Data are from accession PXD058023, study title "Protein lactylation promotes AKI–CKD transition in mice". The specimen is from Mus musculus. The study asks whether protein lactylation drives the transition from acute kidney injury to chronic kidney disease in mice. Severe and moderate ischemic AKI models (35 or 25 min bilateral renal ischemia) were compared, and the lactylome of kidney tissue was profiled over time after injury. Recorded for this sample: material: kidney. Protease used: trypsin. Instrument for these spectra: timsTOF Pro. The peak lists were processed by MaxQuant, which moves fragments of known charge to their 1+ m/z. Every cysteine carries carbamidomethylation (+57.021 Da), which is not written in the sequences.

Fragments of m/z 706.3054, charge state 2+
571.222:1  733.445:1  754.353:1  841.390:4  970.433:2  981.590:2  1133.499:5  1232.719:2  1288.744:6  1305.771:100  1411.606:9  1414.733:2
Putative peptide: MFYESVYGQCK
Estimated confidence: very likely, 90%
PTMs: only the fixed ones
Matched intensity: 17%
Backbone bonds with an ion: 4 of 10
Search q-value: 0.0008
Observed mass: 1410.596 Da
Order not shown by the fragments: M1-F2, V6-K11
Interpreted peaks: 571.222 b(4) | 754.353 y(6) | 841.390 y(7) | 970.433 y(8) | 1133.499 y(9) | 1411.606 parent